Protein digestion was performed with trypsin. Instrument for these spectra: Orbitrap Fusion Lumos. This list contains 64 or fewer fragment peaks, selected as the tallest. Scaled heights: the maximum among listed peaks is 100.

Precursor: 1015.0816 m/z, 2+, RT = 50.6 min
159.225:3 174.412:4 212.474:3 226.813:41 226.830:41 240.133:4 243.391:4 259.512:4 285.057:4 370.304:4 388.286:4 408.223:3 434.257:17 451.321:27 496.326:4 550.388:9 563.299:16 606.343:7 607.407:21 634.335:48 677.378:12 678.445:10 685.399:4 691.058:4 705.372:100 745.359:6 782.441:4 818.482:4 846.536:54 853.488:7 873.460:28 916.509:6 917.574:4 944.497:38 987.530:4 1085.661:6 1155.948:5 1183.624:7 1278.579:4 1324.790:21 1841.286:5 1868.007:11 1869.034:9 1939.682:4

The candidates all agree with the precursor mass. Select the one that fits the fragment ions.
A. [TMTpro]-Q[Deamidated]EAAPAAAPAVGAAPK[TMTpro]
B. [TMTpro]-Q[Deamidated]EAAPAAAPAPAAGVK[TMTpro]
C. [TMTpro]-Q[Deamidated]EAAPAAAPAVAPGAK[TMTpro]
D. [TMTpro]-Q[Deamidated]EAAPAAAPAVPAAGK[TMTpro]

B ([TMTpro]-Q[Deamidated]EAAPAAAPAPAAGVK[TMTpro]). Looking at matched b and y ions, we get 12 for A, 15 for B, 12 for C and 12 for D.

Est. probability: 99%
Explained peaks: AAP internal (240.133); PAAAP internal (408.223); b1 (434.257); y1 (451.321); y2 (550.388); b2 (563.299); a3 (606.343); y3 (607.407); b3 (634.335); a4 (677.378); y4 (678.445); b4 (705.372); y6 (846.536); b6 (873.460); a7 (916.509); y7 (917.574); b7 (944.497); y9 (1085.661); b10 (1183.624); y12 (1324.790)